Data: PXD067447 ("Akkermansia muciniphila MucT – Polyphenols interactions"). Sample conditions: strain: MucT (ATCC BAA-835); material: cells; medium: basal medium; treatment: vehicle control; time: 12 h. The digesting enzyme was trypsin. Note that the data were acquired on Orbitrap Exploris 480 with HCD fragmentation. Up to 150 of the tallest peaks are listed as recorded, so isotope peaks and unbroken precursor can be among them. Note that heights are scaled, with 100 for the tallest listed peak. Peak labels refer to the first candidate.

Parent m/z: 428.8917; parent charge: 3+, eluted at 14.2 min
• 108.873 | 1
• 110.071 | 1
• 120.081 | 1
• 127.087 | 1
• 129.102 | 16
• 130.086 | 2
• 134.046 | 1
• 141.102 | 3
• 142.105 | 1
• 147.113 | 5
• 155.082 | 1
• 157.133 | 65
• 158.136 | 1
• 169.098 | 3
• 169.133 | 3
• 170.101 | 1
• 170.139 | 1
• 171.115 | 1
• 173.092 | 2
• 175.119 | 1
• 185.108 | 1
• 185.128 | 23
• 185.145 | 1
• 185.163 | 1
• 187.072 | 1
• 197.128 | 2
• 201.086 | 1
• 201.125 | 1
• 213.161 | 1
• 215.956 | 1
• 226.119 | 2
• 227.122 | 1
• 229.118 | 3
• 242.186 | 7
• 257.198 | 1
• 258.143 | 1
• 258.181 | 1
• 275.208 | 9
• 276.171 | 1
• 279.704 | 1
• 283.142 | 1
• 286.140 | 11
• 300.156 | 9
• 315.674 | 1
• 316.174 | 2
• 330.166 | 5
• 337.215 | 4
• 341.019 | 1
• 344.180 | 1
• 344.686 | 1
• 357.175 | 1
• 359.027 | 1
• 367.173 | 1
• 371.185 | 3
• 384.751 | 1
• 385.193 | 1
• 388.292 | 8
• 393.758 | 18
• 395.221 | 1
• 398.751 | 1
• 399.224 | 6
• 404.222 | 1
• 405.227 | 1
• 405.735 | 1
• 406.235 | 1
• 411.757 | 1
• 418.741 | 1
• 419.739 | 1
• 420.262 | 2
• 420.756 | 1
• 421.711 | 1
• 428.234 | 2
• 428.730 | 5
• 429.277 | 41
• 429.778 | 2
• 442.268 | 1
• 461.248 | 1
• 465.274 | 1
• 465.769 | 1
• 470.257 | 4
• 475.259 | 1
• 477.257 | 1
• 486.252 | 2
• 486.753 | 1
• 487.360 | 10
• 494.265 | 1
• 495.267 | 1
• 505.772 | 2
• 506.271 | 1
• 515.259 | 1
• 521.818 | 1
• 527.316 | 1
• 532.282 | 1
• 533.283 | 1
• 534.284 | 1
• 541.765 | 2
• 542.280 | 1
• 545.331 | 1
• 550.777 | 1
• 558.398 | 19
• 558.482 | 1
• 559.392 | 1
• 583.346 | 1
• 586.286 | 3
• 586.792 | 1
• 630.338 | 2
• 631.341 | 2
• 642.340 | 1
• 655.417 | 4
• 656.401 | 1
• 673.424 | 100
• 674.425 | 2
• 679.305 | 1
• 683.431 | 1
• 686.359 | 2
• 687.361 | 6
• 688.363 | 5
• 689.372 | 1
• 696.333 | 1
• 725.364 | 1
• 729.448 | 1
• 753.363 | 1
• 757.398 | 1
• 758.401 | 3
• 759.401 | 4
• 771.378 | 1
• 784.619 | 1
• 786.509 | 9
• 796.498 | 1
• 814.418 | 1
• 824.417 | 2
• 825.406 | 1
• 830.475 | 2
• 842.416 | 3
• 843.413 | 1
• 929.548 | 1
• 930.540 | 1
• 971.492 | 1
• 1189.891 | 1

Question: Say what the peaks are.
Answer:
134.05,y1+
330.17,y3+
696.33,y6+
971.49,y8+
486.25,y8++
550.78,y9++
586.29,y10++
185.13,b2+
679.31,y6-NH3+
541.77,y9-H2O++
157.13,a2+
367.17,internal-QTH
495.27,internal-KQTH
110.07,imm. H
120.08,imm. F
158.14,a2+ 13C
486.75,y8++ 13C
586.79,y10++ 13C

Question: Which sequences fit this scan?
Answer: LAEFKQTHPVD
Probability: 99%
Other contenders: nothing close
Another precursor seems to contribute: ALDAVLKK/2 at m/z 429.28, with y1+ 147.11, y2+ 275.21, b3+ 300.16, y3+ 388.29, y4+ 487.36, y5+ 558.40, b6+ 583.35, y6+ 673.42, y7+ 786.51